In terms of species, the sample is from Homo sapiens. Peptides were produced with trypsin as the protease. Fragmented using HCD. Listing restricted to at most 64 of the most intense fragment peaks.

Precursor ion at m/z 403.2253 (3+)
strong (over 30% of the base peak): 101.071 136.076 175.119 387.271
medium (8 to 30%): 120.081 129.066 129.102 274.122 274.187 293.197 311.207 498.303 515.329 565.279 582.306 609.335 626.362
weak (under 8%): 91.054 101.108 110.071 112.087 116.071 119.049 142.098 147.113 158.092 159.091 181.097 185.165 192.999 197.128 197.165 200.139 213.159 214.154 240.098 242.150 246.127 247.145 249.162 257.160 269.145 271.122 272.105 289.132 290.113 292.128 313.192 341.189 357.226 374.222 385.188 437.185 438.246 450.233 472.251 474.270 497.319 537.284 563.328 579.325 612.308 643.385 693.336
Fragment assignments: {"175.119": "y1 +R", "274.187": "y2 +V", "387.271": "y3 +L", "515.329": "y4 +Q", "643.385": "y5 +Q", "289.132": "b2 +KC[Carbamidomethyl]", "565.279": "b4 +IY", "693.336": "b5 +Q", "158.092": "y1-NH3", "257.160": "y2-NH3", "497.319": "y4-H2O", "498.303": "y4-NH3", "626.362": "y5-NH3", "271.122": "b2-H2O", "272.105": "b2-NH3", "385.188": "b3-NH3", "101.108": "a1", "374.222": "a3", "537.284": "a4", "185.165": "int LV-CO", "213.159": "int LV", "214.154": "int QL-CO", "242.150": "int QL", "246.127": "int C[Carbamidomethyl]I-CO", "274.122": "int C[Carbamidomethyl]I", "292.128": "int YQ", "437.185": "int C[Carbamidomethyl]IY", "101.071": "immonium Q", "112.087": "immonium R-NH3", "136.076": "immonium Y"}
Call: KC[Carbamidomethyl]IYQQLVR
Assignment confidence: confident
PTMs: carbamidomethylation on C2 | Calculated mass: 1206.6543 Da | Error: -0.2 ppm | Explained intensity: 66% | Residues whose order the peaks leave open: K1-C2, I3-Y4